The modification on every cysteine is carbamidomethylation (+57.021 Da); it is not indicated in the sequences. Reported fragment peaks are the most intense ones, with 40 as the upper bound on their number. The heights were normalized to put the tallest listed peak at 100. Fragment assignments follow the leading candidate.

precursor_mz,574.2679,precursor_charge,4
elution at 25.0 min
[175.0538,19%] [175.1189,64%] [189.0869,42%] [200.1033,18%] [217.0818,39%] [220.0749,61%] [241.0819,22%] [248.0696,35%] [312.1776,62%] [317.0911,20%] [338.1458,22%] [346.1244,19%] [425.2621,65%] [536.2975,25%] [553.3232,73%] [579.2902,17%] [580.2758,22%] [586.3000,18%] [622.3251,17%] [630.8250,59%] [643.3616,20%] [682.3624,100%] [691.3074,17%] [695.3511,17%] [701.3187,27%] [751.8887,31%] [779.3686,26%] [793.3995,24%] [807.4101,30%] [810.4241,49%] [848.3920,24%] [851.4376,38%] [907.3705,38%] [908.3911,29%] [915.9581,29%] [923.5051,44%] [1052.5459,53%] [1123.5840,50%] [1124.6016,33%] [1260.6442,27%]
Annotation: 175.1189: y1, 189.0869: int(SE-28), 200.1033: int(AQ), 217.0818: int(SE), 220.0749: a2, 248.0696: b2, 312.1776: y2, 317.0911: b3-18, 338.1458: int(EHA), 346.1244: int(SEE), 425.2621: y3, 536.2975: y4-17, 553.3232: y4, 630.8250: y10(2+), 682.3624: y5, 695.3511: y11(2+), 751.8887: y12(2+), 793.3995: y6-17, 807.4101: y13-17(2+), 810.4241: y6, 851.4376: y14(2+), 915.9581: y15(2+), 923.5051: y7, 1052.5459: y8, 1123.5840: y9, 1260.6442: y10
What it could be:
- CSSEEAQLEHAELQEQLHR, confident
Mods: only the fixed ones | Calculated mass: 2293.0393 Da | Error: +1.4 ppm | Cleavages seen: 15 of 18 | Species: Homo sapiens | Measured neutral mass: 2293.042 Da

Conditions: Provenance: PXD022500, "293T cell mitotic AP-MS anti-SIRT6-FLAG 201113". The sample derives from Homo sapiens. Experimental condition: strain: HEK293T; material: cells; treatment: paclitaxel (mitotic arrest); time: mitosis; medium: DMEM with 10% fetal bovine serum; extract: anti-FLAG immunoprecipitation, in-gel digest. The enzyme used for digestion was trypsin. MS instrument: Q Exactive HF | fragmentation: HCD.